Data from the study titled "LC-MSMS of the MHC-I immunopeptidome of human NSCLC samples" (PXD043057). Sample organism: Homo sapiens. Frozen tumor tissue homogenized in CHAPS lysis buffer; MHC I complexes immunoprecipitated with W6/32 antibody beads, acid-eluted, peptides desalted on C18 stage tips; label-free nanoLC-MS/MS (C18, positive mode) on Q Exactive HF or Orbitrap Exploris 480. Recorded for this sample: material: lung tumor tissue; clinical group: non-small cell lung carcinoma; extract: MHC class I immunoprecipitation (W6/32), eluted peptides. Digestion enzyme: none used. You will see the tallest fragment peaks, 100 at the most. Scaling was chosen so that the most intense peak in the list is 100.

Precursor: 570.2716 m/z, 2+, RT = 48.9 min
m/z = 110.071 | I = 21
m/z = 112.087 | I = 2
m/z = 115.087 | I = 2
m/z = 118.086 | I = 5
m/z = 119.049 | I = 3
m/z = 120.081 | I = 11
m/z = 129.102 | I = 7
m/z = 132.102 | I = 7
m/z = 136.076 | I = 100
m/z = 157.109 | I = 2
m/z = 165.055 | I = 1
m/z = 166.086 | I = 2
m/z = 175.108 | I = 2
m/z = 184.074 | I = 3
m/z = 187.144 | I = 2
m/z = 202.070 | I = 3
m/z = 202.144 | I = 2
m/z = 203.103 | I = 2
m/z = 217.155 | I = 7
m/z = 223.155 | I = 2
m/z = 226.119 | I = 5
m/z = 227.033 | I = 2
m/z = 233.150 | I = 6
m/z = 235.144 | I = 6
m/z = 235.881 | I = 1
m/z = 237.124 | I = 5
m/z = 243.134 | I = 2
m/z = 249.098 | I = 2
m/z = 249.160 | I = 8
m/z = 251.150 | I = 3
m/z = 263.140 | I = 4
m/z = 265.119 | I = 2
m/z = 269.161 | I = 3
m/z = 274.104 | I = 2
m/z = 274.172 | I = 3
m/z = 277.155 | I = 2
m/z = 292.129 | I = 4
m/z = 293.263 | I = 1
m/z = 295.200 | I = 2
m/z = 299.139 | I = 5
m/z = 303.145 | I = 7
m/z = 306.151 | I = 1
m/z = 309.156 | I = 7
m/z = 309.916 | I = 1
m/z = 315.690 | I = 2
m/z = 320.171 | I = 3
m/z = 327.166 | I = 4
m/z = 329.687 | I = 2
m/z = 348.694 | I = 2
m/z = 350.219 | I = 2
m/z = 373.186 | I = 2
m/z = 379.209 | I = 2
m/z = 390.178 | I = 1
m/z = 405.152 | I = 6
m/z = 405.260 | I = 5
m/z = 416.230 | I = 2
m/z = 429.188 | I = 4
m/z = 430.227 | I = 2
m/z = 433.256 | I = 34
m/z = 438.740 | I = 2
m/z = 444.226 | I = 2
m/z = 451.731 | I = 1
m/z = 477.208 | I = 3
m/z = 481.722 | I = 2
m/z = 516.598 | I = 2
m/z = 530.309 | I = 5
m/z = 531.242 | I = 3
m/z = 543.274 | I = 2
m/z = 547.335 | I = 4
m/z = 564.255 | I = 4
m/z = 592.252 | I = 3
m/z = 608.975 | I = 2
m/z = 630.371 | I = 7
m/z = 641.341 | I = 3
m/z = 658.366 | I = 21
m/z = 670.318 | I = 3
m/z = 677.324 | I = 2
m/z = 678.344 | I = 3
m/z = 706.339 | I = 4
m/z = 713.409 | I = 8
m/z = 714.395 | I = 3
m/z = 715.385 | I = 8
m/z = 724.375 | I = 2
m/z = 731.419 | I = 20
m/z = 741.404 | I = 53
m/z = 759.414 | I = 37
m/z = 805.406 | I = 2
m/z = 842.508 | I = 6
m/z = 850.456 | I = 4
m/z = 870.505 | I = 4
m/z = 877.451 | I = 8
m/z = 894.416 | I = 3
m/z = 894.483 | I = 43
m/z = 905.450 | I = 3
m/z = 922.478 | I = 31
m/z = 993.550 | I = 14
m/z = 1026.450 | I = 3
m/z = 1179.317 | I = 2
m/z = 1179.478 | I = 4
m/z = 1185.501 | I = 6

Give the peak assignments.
{"H immonium": 110.071, "F immonium": 120.081, "Y immonium": 136.076, "y1": 166.086, "a2": 249.160, "internal GES": 274.104, "b2": 277.155, "y2": 303.145, "y3": 390.178, "y4": 477.208, "y6": 677.324, "y9": 1026.450}

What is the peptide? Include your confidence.
IYGESISSHF
Match confidence: 98%

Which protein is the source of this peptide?
Coiled-coil domain-containing protein R3HCC1L (R3HCC1L, Q7Z5L2), residues 446 to 455.

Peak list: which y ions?
y1, y2, y3, y4, y6 and y9.

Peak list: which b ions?
b2.